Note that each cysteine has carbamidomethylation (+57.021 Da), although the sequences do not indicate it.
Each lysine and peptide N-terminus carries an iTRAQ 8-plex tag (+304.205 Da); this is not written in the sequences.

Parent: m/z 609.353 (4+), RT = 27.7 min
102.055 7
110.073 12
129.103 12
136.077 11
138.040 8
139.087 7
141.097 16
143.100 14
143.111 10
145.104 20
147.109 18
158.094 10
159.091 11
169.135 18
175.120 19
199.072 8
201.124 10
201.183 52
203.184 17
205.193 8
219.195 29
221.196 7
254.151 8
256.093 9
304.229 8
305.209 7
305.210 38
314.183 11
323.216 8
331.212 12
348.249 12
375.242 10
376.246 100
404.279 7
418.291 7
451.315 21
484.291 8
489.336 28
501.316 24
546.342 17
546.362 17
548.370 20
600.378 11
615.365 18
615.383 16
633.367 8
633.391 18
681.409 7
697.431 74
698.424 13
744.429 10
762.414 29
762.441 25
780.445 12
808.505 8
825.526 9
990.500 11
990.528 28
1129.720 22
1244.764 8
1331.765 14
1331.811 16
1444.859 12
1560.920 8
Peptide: AIGSELDLSDKPVGLGVR
Assignment confidence: high
Elemental formula: C93[13C]14H184N28[15N]2O33
Theoretical neutral mass: 2433.4052 Da
Organism: Arachis hypogaea
Residues the ladder does not order: G14-L15, G16-V17
Fragment ions:
376.246	b1+
697.431	y7+
990.528	b7+
489.336	b2+
762.441	b5+
501.316	y5+
1129.720	y8+
175.120	y1+
633.391	b4+
546.362	b3+
1331.811	y10+
615.383	b4-H2O+
1444.859	y11+
348.249	a1+
780.445	y12++
331.212	y3+
600.378	y6+
314.183	y3-NH3+
744.429	b5-H2O+
158.094	y1-NH3+
201.124	int(LS)
254.151	int(PVG)
484.291	y5-NH3+
1244.764	y9+
102.055	imm. E

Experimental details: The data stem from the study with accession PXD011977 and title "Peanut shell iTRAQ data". In terms of species, the sample is from Arachis hypogaea. Sample details: run type: fraction series; material: shell; extract: high-pH reversed-phase peptide fraction; itraq channels: mixed treatment conditions. Digestion protease: trypsin. Data were collected on TripleTOF 5600.